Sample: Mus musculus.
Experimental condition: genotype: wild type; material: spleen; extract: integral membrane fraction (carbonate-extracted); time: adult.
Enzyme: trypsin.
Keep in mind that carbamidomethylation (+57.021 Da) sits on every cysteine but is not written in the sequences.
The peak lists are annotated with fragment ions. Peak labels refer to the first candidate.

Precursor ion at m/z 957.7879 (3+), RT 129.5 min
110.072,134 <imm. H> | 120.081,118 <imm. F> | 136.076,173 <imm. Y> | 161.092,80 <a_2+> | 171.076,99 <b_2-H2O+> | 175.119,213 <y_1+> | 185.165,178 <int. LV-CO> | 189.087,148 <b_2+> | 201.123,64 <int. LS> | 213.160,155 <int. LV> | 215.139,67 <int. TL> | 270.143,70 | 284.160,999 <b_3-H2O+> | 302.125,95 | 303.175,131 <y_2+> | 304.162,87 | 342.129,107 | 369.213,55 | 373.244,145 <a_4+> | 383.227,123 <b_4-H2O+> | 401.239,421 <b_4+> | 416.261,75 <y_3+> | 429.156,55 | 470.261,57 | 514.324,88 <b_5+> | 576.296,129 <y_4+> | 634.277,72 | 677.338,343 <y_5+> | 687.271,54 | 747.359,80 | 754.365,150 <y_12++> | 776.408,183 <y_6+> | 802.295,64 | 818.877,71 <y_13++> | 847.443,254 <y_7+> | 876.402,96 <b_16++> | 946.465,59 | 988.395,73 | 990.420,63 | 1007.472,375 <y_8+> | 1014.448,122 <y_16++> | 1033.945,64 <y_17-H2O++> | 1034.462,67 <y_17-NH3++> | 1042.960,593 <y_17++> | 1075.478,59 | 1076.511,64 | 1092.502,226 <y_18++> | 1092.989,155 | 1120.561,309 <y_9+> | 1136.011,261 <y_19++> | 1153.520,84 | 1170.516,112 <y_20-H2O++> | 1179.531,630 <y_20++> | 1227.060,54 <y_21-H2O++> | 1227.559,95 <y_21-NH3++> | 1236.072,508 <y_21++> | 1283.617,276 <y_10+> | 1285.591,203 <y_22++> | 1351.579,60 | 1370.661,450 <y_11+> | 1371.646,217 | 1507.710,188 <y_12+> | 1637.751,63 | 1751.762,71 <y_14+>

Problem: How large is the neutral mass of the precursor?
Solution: Neutral mass: 2870.342 Da; formula: (m/z − 1.00728) × 3.

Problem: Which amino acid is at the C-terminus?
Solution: The residue is arginine (R).

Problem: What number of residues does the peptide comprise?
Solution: It has 25 residues.

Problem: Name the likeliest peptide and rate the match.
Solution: STLVLSSVGFEDEHSYLCAVTCLQR
Posterior probability: 90%

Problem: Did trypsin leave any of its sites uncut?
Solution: None present.

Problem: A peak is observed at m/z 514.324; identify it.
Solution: That's b_5+ at m/z 514.324, in other words the first 5 residues (STLVL), charge 1+.